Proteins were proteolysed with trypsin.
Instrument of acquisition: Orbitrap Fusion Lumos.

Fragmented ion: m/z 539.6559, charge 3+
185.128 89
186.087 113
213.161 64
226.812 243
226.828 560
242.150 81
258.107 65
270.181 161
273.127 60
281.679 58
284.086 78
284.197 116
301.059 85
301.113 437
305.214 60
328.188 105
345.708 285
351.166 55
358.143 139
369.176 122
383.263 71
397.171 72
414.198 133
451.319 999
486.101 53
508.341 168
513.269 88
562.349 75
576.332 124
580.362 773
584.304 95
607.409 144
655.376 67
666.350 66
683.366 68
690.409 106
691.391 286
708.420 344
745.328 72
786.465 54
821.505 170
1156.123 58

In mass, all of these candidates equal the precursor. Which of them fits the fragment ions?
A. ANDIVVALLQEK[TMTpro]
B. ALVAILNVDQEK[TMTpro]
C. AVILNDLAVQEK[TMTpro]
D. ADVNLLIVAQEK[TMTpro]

A, that is, ANDIVVALLQEK[TMTpro].

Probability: 99%
Peak identities: int(AL) (185.13) | b2+ (186.09) | int(IV) (213.16) | int(LQ) (242.15) | int(QE) (258.11) | int(VVA) (270.18) | y2-H2O++ (281.68) | b3-NH3+ (284.09) | int(VAL) (284.20) | b3+ (301.11) | tag ion (305.21) | int(DIV) (328.19) | y3-H2O++ (345.71) | int(IVVA) (383.26) | b4-NH3+ (397.17) | b4+ (414.20) | y1+ (451.32) | b5+ (513.27) | y2-H2O+ (562.35) | y2+ (580.36) | a7+ (655.38) | b7-NH3+ (666.35) | b7+ (683.37) | y3-H2O+ (690.41) | y3-NH3+ (691.39) | y3+ (708.42) | y4+ (821.51)